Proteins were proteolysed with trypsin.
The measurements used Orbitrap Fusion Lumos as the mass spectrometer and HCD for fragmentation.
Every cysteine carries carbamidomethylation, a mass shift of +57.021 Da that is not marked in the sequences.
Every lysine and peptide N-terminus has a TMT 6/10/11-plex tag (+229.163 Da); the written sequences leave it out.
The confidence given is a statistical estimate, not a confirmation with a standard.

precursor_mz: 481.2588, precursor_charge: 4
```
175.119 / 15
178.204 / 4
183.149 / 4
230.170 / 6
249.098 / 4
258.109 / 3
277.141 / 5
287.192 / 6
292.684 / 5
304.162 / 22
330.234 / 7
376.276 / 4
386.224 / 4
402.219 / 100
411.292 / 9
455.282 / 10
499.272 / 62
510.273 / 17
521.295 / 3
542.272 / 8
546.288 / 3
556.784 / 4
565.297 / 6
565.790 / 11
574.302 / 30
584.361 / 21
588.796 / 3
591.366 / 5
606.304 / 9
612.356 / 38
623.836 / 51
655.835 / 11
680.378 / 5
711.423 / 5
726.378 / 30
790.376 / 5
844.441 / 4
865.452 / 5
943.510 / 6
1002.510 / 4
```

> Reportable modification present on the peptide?
Yes, the following: oxidation on M10.

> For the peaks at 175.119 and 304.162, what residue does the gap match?
Here the gap is 129.043, a match for glutamate (E) with its residue mass of 129.043.

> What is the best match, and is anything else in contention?
GDPIVQHRPM[Oxidation]LEER
Probability correct: 0.99
Competing matches: none

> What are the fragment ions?
y1 = 175.119 | whole tag = 230.170 | b1 = 287.192 | y2 = 304.162 | b2 = 402.219 | b3 = 499.272 | y8-CH4SO^2 = 510.273 | int(VQHR) = 521.295 | y8^2 = 542.272 | y4 = 546.288 | y9-CH4SO^2 = 574.302 | a4 = 584.361 | y9^2 = 606.304 | b4 = 612.356 | y10-CH4SO^2 = 623.836 | y10^2 = 655.835 | b5 = 711.423 | y6-CH4SO = 726.378 | y6 = 790.376 | b13-H2O^2 = 865.452

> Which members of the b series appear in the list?
b1, b2, b3, b4 and b5.